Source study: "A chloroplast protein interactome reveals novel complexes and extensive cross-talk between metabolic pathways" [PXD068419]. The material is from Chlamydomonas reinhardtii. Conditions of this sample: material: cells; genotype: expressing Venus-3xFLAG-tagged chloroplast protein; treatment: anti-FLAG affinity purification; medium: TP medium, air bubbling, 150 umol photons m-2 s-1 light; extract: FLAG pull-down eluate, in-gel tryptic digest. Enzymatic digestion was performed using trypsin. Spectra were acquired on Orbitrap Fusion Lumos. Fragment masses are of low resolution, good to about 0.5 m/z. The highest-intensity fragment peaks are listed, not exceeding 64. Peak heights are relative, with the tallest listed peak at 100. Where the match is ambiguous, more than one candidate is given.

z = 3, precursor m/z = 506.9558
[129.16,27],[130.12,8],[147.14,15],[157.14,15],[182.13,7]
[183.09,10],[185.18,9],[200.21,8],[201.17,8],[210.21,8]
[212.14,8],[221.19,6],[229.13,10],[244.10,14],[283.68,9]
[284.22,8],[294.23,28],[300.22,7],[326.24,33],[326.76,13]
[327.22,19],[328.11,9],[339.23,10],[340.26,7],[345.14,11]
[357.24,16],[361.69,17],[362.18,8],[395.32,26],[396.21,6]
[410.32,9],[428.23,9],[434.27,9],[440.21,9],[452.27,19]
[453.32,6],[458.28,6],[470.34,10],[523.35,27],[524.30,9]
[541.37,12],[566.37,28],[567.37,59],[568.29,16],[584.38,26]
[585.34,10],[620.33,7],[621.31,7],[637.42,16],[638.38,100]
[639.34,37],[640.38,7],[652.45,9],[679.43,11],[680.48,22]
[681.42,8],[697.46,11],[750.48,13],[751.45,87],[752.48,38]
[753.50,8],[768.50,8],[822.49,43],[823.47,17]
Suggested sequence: QVKLDIALDQTFK
Estimated confidence: 99%
PTMs: none
Calculated monoisotopic mass: 1517.8453 Da
Mass error: +0.1 ppm
Explained intensity: 62%
Source protein: Nucleoplasmin-like domain-containing protein (CHLRE_12g551050v5, A0A2K3D658)
Protein positions: 68-80
Species: Chlamydomonas reinhardtii
Measured neutral mass: 1517.846 Da
Matched peaks:
m/z 129.16: y1-H2O
m/z 147.14: y1
m/z 200.21: a2
m/z 210.21: b2-H2O
m/z 294.23: y2
m/z 339.23: b3-NH3
m/z 395.32: y3
m/z 396.21: y3 iso1
m/z 523.35: y4
m/z 524.30: y4 iso1
m/z 566.37: b5-H2O
m/z 567.37: b5-NH3
m/z 568.29: b5-NH3 iso1
m/z 584.38: b5
m/z 585.34: b5 iso1
m/z 620.33: y5-H2O
m/z 638.38: y5
m/z 639.34: y5 iso1
m/z 679.43: b6-H2O
m/z 697.46: b6
m/z 750.48: b7-H2O
m/z 751.45: y6
m/z 752.48: y6 iso1
m/z 768.50: b7
m/z 822.49: y7
m/z 823.47: y7 iso1